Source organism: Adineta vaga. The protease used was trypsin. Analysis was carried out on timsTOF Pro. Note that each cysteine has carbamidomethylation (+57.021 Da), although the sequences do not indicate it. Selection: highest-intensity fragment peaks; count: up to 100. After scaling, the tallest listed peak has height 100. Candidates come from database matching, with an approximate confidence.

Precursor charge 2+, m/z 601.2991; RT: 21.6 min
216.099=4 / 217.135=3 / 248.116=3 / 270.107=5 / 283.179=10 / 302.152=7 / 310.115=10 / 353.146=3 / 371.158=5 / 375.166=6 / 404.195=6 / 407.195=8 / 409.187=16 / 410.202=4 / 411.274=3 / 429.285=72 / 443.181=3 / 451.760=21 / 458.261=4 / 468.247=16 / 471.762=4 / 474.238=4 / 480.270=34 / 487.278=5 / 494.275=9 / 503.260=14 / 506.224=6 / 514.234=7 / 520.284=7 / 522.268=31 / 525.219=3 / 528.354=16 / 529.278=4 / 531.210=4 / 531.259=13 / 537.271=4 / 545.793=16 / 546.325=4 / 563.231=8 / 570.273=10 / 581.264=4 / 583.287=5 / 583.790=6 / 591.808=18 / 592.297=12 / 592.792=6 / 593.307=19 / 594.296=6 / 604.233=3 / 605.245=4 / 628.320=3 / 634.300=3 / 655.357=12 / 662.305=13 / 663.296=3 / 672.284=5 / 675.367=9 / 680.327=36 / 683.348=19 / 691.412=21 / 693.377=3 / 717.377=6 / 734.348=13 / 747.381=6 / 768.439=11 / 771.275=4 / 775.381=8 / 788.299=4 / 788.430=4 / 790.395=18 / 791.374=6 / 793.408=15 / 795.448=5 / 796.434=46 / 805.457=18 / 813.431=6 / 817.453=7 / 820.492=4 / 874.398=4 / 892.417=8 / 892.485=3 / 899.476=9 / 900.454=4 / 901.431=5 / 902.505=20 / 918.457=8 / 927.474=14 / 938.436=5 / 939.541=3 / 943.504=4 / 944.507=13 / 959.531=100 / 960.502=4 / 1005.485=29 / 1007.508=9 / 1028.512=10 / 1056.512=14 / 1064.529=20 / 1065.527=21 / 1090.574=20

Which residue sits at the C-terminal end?
Lysine, symbol K.

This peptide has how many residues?
11 amino acid residues.

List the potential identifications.
1. HGDVLPDGTYK - 99%

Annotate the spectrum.
* 310.115 = b3+
* 409.187 = b4+
* 468.247 = y4+
* 494.275 = a5+
* 522.268 = b5+
* 592.297 = prec-H2O++
* 663.296 = y6-NH3+
* 680.327 = y6+
* 734.348 = b7+
* 791.374 = b8+
* 793.408 = y7+
* 892.417 = b9+
* 892.485 = y8+
* 1007.508 = y9+
* 1064.529 = y10+
* 1065.527 = y10+ iso1

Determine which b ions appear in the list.
b3, b4, b5, b7, b8 and b9.